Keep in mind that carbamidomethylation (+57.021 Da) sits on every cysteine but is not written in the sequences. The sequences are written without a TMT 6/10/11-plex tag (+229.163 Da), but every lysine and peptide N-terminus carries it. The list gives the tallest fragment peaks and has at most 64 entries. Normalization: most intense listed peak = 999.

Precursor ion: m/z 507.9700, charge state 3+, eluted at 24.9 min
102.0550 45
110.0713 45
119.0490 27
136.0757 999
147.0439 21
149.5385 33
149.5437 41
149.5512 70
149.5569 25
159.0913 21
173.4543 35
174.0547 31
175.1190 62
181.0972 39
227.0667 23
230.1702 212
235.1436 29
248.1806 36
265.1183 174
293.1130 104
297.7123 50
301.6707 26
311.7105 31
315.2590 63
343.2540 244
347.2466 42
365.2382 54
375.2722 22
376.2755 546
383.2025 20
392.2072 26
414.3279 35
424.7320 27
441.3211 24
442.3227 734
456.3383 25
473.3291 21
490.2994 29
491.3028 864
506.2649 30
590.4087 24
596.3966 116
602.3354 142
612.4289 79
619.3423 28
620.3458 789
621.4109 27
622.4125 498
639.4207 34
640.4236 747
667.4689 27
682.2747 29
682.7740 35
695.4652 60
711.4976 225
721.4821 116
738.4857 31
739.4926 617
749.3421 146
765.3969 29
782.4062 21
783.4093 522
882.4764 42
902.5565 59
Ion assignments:
| m/z | ion |
|---|---|
| 376.2755 | y1 |
| 491.3028 | y2 |
| 620.3458 | y3 |
| 783.4093 | y4 |
| 392.2072 | y4(2+) |
| 882.4764 | y5 |
| 343.2540 | b1 |
| 442.3227 | b2 |
| 640.4236 | b4 |
| 739.4926 | b5 |
| 902.5565 | b6 |
| 602.3354 | y3-H2O |
| 301.6707 | y3-H2O(2+) |
| 765.3969 | y4-H2O |
| 383.2025 | y4-H2O(2+) |
| 622.4125 | b4-H2O |
| 721.4821 | b5-H2O |
| 315.2590 | a1 |
| 414.3279 | a2 |
| 612.4289 | a4 |
| 711.4976 | a5 |
| 265.1183 | internal-YE-CO |
| 293.1130 | internal-YE |
| 102.0550 | imm E |
| 136.0757 | imm Y |
| 230.1702 | cleaved tag |
First choice: IVPTVYEDK (confident)
Modifications: only the fixed ones
Elemental formula: C65[13C]8H118N12[15N]2O20
Calculated monoisotopic mass: 1520.8856 Da
Precursor mass error: +1.7 ppm
Share of listed intensity explained: 84%
Backbone bonds with an ion: 7 of 8
Protein match: Endoplasmic reticulum-Golgi intermediate compartment protein 1 (ERGIC1, Q969X5)
Species: Homo sapiens
Stretches of unproven order: P3-T4

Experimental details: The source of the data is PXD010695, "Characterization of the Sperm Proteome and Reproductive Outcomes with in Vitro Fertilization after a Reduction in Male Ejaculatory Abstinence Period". Derived from Homo sapiens. Sample conditions: material: sperm from semen; clinical group: normal. Enzymatic digestion was performed using trypsin. Fragment spectra were generated by HCD and measured on Orbitrap Fusion.